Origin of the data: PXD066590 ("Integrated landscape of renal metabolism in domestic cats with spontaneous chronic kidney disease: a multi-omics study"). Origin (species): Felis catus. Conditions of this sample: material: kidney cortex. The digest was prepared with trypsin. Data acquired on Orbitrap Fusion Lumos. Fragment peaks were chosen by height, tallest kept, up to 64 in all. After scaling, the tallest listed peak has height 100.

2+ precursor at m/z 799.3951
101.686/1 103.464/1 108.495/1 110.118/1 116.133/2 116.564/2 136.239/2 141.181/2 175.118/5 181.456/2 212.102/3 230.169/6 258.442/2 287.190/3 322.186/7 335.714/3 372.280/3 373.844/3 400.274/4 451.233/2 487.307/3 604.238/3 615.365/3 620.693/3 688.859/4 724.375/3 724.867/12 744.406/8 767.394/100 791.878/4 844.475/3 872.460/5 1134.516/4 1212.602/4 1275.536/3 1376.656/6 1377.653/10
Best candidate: (+229.16)-GISQEQM(+15.99)QEFR [high]
Modifications: a TMT 6/10/11-plex tag on the N-terminus and oxidation on M7; Monoisotopic mass: 1596.7769 Da; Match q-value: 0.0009; From protein: Actinin alpha 4 (ACTN4, A0ABI8AA22); Location: 874-884; Protein's organism: Felis catus; Neutral mass: 1596.776 Da; Residues the ladder does not order: M7-E9
Fragment assignments:
101.686/1[unknown] 103.464/1[unknown] 108.495/1[unknown] 110.118/1[unknown] 116.133/2[unknown] 116.564/2[unknown] 136.239/2[unknown] 141.181/2[unknown] 175.118/5[y(1)] 181.456/2[unknown] 212.102/3[unknown] 230.169/6[intact tag] 258.442/2[unknown] 287.190/3[b(1)] 322.186/7[y(2)] 335.714/3[unknown] 372.280/3[a(2)] 373.844/3[unknown] 400.274/4[b(2)] 451.233/2[unknown] 487.307/3[b(3)] 604.238/3[unknown] 615.365/3[b(4)] 620.693/3[unknown] 688.859/4[unknown] 724.375/3[unknown] 724.867/12[unknown] 744.406/8[b(5)] 767.394/100[parent-CH4SO++] 791.878/4[unknown] 844.475/3[a(6)] 872.460/5[b(6)] 1134.516/4[y(9)-CH4SO] 1212.602/4[b(9)-CH4SO] 1275.536/3[unknown] 1376.656/6[unknown] 1377.653/10[unknown]